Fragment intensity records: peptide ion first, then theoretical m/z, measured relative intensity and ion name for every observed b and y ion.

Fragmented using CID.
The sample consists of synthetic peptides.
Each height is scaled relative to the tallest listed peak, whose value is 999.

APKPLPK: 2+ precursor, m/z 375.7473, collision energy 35
147.113	100	y1
169.097	80	b2
197.626	30	b4++
227.655	60	y4++
244.166	250	y2
254.168	20	b5++
291.702	300	y5++
297.192	120	b3
302.694	50	b6++
340.229	999	y6++
357.250	330	y3
394.245	40	b4
454.302	430	y4
507.329	460	b5
582.397	230	y5
604.382	100	b6
679.450	70	y6

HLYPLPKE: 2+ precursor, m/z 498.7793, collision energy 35
251.150	490	b2
256.137	10	b4++
276.155	70	y2
361.205	30	b6++
373.208	549	y3
373.708	100	y6++
414.214	320	b3
425.253	30	b7++
486.292	40	y4
511.266	20	b4
583.345	300	y5
624.350	999	b5
721.403	60	b6
746.408	629	y6
849.498	50	b7
859.492	110	y7

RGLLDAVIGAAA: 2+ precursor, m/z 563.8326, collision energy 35
289.151	30	y4
313.685	10	b6++
402.235	70	y5
419.761	20	b8++
448.272	130	b9++
483.790	679	b10++
519.309	999	b11++
555.325	40	b5
725.430	120	b7
838.515	120	b8
895.536	40	b9
966.573	140	b10

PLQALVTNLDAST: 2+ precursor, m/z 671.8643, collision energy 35
207.098	20	y2
211.144	20	b2
339.203	40	b3
393.162	30	y4
410.240	30	b4
506.246	50	y5
523.324	230	b5
620.289	110	y6
622.392	999	b6
721.336	769	y7
723.440	130	b7
820.405	170	y8
837.483	60	b8
933.489	30	y9
950.567	140	b9
1004.526	20	y10
1065.594	70	b10
1136.631	250	b11
1223.663	20	b12

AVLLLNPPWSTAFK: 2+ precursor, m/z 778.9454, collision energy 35
284.197	40	b3
294.181	10	y2
365.218	30	y3
397.281	90	b4
466.266	30	y4
467.245	10	y8++
510.365	160	b5
553.298	30	y5
580.809	10	y10++
624.408	340	b6
637.351	40	y11++
693.893	60	y12++
721.461	20	b7
743.427	10	y13++
836.430	40	y7
933.483	999	y8
1004.593	20	b9
1047.526	370	y9
1160.610	100	y10
1192.672	20	b11
1263.710	20	b12
1273.694	20	y11
1410.778	20	b13

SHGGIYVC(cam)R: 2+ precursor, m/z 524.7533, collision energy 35
225.098	380	b2
226.616	20	b5++
282.120	50	b3
335.150	30	y2
339.141	20	b4
434.218	60	y3
452.225	110	b5
481.237	180	y8++
597.281	220	y4
615.289	30	b6
710.365	40	y5
714.357	30	b7
767.387	160	y6
824.408	999	y7
874.388	10	b8

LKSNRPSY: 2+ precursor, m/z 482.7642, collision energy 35
242.186	150	b2
329.218	20	b3
366.166	50	y3
392.227	60	b7++
426.222	320	y7++
522.267	20	y4
599.362	60	b5
636.310	90	y5
723.342	999	y6

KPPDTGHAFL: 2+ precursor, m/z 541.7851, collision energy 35
226.155	60	b2
279.170	200	y2
350.207	30	y3
367.185	100	b7++
402.704	450	b8++
429.211	30	y8++
438.235	90	b4
476.238	999	b9++
477.738	509	y9++
487.266	20	y4
596.304	10	b6
645.336	100	y6
733.363	140	b7
804.400	250	b8
857.415	130	y8
954.468	130	y9

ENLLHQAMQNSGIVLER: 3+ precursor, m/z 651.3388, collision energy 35
244.093	24	b2
258.661	12	y4++
304.162	119	y2
357.177	48	b3
387.229	36	y7++
403.711	24	b7++
417.246	345	y3
444.251	24	y8++
469.232	119	b8++
470.261	36	b4
508.280	143	y9++
516.314	999	y4
533.261	238	b9++
573.800	131	y10++
590.282	262	b10++
607.320	71	b5
609.319	36	y11++
629.398	274	y5
633.798	880	b11++
662.309	155	b12++
673.348	48	y12++
686.420	856	y6
718.851	595	b13++
741.878	95	y13++
768.385	250	b14++
773.452	262	y7
798.420	95	y14++
806.416	107	b7
824.927	143	b15++
854.962	95	y15++
887.495	345	y8
889.449	131	b16++
911.983	24	y16++
937.456	131	b8
1015.553	83	y9
1065.515	59	b9

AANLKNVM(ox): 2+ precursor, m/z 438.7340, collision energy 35
143.081	90	b2
166.053	440	y1
254.133	10	y4++
257.124	190	b3
265.122	60	y2
310.675	40	y5++
356.211	60	b7++
367.697	999	y6++
370.208	330	b4
379.165	100	y3
403.215	210	y7++
498.303	30	b5
507.260	729	y4
612.346	60	b6
620.344	280	y5
711.415	719	b7
734.387	509	y6